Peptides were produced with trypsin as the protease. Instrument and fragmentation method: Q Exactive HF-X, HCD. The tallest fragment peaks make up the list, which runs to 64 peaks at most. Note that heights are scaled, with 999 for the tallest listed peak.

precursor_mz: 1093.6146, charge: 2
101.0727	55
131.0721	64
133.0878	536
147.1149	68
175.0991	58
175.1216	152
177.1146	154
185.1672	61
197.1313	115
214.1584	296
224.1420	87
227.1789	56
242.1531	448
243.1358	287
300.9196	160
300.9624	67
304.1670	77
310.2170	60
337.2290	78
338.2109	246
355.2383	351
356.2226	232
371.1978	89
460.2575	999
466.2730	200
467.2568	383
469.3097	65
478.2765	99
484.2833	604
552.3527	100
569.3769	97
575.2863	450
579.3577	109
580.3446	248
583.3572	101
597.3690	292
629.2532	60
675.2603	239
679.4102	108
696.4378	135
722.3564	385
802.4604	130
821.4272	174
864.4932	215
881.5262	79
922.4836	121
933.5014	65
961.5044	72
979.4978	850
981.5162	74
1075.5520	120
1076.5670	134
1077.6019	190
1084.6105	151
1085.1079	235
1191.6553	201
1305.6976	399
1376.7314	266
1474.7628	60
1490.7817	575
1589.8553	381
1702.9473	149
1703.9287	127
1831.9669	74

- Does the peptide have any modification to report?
  Yep: deamidation on N16.

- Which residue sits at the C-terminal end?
  The residue is arginine (R).

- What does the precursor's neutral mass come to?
  That works out to 2185.215 Da: (m/z − 1.00728) × 2.

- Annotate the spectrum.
  175.12 [y1 +R] | 304.17 [y2 +E] | 460.26 [y4 +GV] | 575.29 [y5 +N[+0.9840]] | 722.36 [y6 +F] | 821.43 [y7 +V] | 922.48 [y8 +T] | 979.50 [y9 +G] | 1191.66 [y11 +VI] | 1305.70 [y12 +N] | 1376.73 [y13 +A] | 1490.78 [y14 +N] | 1589.86 [y15 +V] | 1702.95 [y16 +I] | 1831.97 [y17 +E] | 242.15 [b2 +QL] | 355.24 [b3 +L] | 484.28 [b4 +E] | 597.37 [b5 +I] | 696.44 [b6 +V] | 881.53 [b8 +NA] | 1075.55 [y10-NH3] | 224.14 [b2-H2O] | 337.23 [b3-H2O] | 338.21 [b3-NH3] | 466.27 [b4-H2O] | 467.26 [b4-NH3] | 579.36 [b5-H2O] | 580.34 [b5-NH3] | 679.41 [b6-NH3] | 864.49 [b8-NH3] | 1077.60 [b10-NH3] | 101.07 [a1] | 214.16 [a2] | 569.38 [a5] | 1084.61 [p-H2O²⁺] | 227.18 [int. LL] | 243.14 [int. LE] | 356.22 [int. LLE] | 469.31 [int. LLEI] | 1085.11 [p-H2O²⁺ isotope]

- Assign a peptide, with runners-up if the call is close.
    QLLEIVNANVIGTVFN[+0.9840]GVER | 0.99

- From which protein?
  Tyrosine-protein kinase CpsD (CKN69_01920, A0A2R7ZYZ3, Carnobacterium divergens), residues 204 to 223.

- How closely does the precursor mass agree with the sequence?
  The calculated m/z comes out at 1093.5944, for an error of +18.5 ppm.